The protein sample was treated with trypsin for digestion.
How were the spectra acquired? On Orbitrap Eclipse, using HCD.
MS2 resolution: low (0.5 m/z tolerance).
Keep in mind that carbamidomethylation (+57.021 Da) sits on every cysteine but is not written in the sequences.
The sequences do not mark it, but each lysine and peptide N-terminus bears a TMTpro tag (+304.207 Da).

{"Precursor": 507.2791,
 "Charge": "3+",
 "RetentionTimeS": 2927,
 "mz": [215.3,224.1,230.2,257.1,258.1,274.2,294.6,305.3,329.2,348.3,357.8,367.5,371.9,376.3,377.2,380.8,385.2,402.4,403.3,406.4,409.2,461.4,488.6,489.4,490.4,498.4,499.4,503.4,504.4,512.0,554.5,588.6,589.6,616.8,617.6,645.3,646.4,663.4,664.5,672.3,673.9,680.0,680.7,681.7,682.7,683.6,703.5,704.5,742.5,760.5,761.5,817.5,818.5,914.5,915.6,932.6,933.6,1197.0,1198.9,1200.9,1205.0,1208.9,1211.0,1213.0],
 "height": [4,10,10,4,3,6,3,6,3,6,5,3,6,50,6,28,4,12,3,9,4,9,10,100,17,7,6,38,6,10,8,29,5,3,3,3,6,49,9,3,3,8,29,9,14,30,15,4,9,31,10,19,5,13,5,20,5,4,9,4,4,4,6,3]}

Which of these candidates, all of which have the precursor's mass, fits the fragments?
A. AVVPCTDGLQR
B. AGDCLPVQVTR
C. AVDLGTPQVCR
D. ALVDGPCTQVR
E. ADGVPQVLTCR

Pick D, ALVDGPCTQVR.

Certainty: 99%
Peak assignments: 274.2: y(2), 348.3: a(1), 376.3: b(1), 377.2: b(1) M+1, 380.8: y(6)^2 or b(5)^2, 402.4: y(3), 403.3: y(3) M+1, 409.2: y(7)^2, 461.4: a(2), 489.4: b(2), 490.4: b(2) M+1, 503.4: y(4), 504.4: y(4) M+1, 588.6: b(3), 589.6: b(3) M+1, 646.4: y(5)-NH3, 663.4: y(5), 664.5: y(5) M+1, 703.5: b(4), 704.5: b(4) M+1, 742.5: b(5)-H2O or y(6)-H2O, 760.5: b(5) or y(6), 817.5: y(7), 818.5: y(7) M+1, 914.5: y(8)-H2O, 915.6: y(8)-H2O M+1, 932.6: y(8), 933.6: y(8) M+1